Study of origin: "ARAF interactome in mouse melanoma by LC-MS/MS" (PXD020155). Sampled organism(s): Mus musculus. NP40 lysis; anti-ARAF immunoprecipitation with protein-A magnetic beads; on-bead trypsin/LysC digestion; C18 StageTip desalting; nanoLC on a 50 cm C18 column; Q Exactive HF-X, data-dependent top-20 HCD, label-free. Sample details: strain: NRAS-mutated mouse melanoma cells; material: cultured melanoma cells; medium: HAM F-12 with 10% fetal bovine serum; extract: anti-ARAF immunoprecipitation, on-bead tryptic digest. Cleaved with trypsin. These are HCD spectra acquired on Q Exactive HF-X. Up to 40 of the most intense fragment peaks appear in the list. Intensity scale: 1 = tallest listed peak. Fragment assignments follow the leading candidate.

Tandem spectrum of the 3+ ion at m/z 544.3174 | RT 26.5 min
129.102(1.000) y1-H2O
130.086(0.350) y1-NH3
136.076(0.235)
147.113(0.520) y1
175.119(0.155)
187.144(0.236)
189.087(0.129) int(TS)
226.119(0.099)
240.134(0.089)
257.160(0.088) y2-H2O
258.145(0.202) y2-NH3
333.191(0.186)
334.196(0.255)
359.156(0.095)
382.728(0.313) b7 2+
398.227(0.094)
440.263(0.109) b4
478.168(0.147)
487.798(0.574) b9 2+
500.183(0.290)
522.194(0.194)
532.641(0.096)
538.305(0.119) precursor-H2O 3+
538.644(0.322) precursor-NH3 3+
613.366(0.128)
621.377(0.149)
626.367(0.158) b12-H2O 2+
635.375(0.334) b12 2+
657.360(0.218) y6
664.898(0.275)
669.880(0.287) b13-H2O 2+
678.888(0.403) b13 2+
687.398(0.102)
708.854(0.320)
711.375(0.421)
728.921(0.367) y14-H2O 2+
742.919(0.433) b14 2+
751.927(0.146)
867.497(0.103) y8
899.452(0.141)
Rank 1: RSPVPARPLPPTSQK
Certainty: 0.90
Modifications: none | Calculated monoisotopic mass: 1629.9315 Da | Explained intensity: 61% | Protein: Protein LSM14 homolog A (Lsm14a, Q8K2F8) | Residues: 215-229 | Protein's organism: Mus musculus